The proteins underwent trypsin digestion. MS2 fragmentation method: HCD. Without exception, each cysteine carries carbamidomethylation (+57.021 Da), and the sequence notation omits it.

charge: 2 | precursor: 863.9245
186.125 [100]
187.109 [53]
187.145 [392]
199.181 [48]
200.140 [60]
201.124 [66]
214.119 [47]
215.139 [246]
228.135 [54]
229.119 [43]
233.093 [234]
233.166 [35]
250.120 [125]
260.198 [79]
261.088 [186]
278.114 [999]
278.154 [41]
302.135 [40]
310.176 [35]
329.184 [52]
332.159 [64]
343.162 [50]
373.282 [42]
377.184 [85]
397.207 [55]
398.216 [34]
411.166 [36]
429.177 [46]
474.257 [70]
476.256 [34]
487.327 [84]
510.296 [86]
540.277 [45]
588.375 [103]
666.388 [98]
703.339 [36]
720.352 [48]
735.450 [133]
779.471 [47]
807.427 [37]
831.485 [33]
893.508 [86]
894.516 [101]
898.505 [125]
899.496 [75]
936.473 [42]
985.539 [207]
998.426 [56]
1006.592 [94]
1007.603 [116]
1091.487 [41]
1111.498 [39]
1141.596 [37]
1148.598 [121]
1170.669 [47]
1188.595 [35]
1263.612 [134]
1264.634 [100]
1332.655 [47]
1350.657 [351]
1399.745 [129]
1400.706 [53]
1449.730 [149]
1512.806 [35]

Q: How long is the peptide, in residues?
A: It contains 14 residues.

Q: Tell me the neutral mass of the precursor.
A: Neutral mass = 2 × (m/z − 1.00728) = 1725.834 Da.

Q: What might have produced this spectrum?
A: YNVSDYSYFTNLLK (99%)

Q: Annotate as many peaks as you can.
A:
186.125 → int(NV-CO)
187.109 → int(VS)
200.140 → int(NL-CO)
214.119 → int(NV)
228.135 → int(NL)
250.120 → a2
260.198 → y2
261.088 → b2-NH3
278.114 → b2
302.135 → int(VSD)
329.184 → int(TNL)
373.282 → y3
377.184 → b3
487.327 → y4
588.375 → y5
898.505 → y7
985.539 → y8
1148.598 → y9
1332.655 → y11-H2O
1350.657 → y11
1449.730 → y12
Probable co-eluting peptide: TLIDNYINIGVISYK, 2+, precursor 863.48. Ions: b2 215.139, y2 310.176, y3 397.207, y4 510.296, y6 666.388, y7 779.471, y8 893.508, y9 1006.592